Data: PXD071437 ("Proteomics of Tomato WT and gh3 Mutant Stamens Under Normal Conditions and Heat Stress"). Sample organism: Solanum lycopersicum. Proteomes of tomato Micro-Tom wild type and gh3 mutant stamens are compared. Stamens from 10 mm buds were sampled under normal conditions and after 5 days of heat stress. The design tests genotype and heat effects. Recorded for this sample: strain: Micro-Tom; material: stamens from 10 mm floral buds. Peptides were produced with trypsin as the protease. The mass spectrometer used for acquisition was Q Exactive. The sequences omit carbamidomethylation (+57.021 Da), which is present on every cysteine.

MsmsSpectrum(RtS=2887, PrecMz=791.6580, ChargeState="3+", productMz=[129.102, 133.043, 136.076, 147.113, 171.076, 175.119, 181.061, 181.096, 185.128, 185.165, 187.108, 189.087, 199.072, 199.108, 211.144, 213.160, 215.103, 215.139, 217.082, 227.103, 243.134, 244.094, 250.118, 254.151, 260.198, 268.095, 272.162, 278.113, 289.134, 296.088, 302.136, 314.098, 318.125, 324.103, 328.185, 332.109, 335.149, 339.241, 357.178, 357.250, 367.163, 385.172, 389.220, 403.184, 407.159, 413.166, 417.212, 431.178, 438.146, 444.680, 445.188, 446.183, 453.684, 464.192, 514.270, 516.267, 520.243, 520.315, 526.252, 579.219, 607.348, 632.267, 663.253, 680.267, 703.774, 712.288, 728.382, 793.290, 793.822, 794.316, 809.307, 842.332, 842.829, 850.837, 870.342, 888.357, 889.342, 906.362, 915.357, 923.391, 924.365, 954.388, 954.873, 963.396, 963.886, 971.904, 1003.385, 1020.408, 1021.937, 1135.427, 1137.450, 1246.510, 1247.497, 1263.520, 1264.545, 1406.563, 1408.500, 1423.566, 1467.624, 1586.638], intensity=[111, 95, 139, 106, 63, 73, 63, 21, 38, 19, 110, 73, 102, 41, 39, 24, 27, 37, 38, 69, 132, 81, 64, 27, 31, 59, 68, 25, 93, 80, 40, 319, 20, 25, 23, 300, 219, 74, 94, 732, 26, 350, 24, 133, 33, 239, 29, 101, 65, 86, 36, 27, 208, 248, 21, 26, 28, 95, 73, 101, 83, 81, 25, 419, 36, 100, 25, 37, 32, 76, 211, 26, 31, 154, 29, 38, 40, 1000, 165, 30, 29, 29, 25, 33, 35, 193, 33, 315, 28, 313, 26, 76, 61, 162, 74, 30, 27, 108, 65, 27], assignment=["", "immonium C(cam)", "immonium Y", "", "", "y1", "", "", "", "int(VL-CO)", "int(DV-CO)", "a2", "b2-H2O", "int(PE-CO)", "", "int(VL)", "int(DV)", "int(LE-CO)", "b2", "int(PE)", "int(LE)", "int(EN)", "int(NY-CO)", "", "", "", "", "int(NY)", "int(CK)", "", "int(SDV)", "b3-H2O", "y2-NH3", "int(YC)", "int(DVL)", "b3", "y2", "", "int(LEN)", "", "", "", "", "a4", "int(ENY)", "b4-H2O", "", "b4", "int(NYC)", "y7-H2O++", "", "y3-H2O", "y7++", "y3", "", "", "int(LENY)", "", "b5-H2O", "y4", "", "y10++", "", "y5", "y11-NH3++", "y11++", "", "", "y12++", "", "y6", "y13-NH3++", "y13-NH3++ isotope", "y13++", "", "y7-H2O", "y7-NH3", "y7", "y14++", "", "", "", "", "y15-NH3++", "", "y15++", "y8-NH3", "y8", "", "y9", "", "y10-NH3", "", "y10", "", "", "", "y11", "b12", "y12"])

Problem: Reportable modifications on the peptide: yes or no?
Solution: Negative.

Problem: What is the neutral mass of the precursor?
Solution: Result 2371.952 Da; calc: (m/z − 1.00728) × 3.

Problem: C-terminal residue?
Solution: That is arginine (R).

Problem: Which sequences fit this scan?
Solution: ESDVLENYCKDNPETDECR
Reliability: 99%
Could also be: -